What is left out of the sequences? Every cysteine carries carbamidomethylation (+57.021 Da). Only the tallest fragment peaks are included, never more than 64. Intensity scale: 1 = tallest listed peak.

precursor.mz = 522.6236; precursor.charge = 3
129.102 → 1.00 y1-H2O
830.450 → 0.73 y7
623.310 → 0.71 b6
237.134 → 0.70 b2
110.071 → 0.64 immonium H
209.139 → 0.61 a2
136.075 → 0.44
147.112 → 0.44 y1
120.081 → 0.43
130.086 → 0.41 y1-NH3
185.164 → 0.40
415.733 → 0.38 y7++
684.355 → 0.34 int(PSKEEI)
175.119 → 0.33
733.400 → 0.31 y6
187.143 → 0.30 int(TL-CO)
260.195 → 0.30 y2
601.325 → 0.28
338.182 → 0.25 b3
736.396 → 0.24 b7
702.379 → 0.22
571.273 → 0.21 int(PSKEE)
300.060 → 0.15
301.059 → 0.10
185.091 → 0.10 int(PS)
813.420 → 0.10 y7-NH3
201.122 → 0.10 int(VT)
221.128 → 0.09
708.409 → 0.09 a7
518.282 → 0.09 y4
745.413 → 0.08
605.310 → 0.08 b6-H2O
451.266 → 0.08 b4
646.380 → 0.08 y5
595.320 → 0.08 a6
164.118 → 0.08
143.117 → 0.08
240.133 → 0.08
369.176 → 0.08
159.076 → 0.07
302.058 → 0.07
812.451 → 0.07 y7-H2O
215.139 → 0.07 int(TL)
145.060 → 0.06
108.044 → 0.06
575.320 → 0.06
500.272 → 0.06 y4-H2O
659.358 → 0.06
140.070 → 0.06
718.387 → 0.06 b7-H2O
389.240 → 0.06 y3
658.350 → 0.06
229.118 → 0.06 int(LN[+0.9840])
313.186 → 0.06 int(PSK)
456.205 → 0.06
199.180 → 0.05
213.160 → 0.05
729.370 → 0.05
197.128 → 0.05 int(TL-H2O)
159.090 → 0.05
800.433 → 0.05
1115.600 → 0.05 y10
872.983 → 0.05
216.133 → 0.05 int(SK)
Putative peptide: HVTLN[+0.9840]GLPSKEEIK
Confidence: high, 99%
Elemental formula: C69H116N18O23
Intensity explained: 71%
Bond coverage: 11 of 13
Neutral mass: 1564.849 Da
Residues the ladder does not order: H1-V2, N5-G6

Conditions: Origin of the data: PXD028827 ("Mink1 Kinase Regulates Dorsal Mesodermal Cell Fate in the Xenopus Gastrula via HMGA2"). Sample from Xenopus tropicalis. Sample details: material: whole embryo lysate, soluble fraction; genotype: wild type; treatment: uninjected control; time: stage 11.5. Measured on LTQ Orbitrap Elite.